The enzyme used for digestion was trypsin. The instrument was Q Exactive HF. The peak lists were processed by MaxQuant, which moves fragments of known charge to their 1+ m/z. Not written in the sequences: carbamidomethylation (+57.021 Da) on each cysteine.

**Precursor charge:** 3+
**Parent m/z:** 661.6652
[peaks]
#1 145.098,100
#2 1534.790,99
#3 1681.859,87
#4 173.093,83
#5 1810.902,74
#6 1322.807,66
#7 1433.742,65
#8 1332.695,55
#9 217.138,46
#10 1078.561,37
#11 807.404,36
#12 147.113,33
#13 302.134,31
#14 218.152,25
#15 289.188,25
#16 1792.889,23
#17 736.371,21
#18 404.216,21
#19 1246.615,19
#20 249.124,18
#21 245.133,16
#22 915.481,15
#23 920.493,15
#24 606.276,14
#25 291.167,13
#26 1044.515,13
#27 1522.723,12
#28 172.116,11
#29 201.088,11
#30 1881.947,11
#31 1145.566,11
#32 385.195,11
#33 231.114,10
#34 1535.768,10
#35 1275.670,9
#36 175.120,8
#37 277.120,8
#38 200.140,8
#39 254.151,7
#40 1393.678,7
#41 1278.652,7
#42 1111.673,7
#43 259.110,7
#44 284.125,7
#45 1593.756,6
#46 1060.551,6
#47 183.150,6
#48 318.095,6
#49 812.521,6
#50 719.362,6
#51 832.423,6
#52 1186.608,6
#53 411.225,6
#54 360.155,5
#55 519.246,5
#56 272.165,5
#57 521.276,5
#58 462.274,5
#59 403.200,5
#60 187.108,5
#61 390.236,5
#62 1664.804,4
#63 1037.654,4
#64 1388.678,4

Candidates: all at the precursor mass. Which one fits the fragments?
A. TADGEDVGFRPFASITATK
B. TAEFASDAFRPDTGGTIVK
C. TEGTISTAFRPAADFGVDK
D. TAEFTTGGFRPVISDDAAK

D. Matched b and y fragment ions: 5 for A, 7 for B, 2 for C and 18 for D.

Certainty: 99%
Matched peaks:
y1: 147.113
y2: 218.152
y3: 289.188
y3(2+): 145.098
y4: 404.216
y5: 519.246
y6: 606.276
y7: 719.362
y9: 915.481
y12: 1275.670
y13: 1332.695
y14: 1433.742
y15: 1534.790
y16: 1681.859
y17: 1810.902
y18: 1881.947
b2: 173.093
b3: 302.134
y2-18: 200.140
y3-17: 272.165
y16-18(2+): 832.423
y17-18: 1792.889
b3-18: 284.125
b12-18: 1246.615
internal-AE: 201.088
internal-FT-18: 231.114
internal-FT: 249.124
internal-EF-18: 259.110
internal-EF: 277.120
internal-SDD: 318.095